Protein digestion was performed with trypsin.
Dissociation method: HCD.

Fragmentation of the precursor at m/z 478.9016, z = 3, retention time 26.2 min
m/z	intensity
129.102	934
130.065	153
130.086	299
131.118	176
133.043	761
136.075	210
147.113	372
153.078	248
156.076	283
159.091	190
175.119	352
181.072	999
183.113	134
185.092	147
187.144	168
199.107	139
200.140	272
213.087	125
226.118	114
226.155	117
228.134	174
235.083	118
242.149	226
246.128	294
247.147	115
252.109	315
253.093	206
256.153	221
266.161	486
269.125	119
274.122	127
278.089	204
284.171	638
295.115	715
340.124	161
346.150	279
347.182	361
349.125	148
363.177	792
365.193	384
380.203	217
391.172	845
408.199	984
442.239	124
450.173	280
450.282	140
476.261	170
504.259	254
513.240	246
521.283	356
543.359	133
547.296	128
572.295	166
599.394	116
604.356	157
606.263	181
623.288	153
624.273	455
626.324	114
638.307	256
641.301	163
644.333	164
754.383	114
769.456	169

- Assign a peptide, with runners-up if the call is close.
  [Carbamyl]-HNIIC[Carbamidomethyl]LQNDHK
Probability: 0.99

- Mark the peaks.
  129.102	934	y1-H2O
130.065	153	?
130.086	299	y1-NH3
131.118	176	?
133.043	761	imm. C(cam)
136.075	210	?
147.113	372	y1
153.078	248	a1
156.076	283	?
159.091	190	?
175.119	352	?
181.072	999	b1
183.113	134	?
185.092	147	?
187.144	168	?
199.107	139	?
200.140	272	?
213.087	125	?
226.118	114	?
226.155	117	?
228.134	174	?
235.083	118	?
242.149	226	?
246.128	294	?
247.147	115	?
252.109	315	?
253.093	206	?
256.153	221	?
266.161	486	y2-H2O
269.125	119	?
274.122	127	?
278.089	204	b2-NH3
284.171	638	y2
295.115	715	b2
340.124	161	?
346.150	279	?
347.182	361	?
349.125	148	?
363.177	792	?
365.193	384	?
380.203	217	a3
391.172	845	b3-NH3
408.199	984	b3
442.239	124	?
450.173	280	?
450.282	140	?
476.261	170	?
504.259	254	b4-NH3
513.240	246	y4
521.283	356	b4
543.359	133	?
547.296	128	?
572.295	166	?
599.394	116	?
604.356	157	?
606.263	181	?
623.288	153	y5-H2O
624.273	455	y5-NH3
626.324	114	?
638.307	256	?
641.301	163	y5
644.333	164	?
754.383	114	y6
769.456	169	?

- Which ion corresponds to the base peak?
  Peak at m/z 181.072, assigned b1: the first residue (H), charge 1+.

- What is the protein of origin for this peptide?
  26S proteasome non-ATPase regulatory subunit 9 (PSMD9, O00233), residues 77 to 87.

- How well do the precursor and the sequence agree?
  theoretical_mz=478.9017; error=-0.3 ppm.

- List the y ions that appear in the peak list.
  y1, y2, y4, y5 and y6.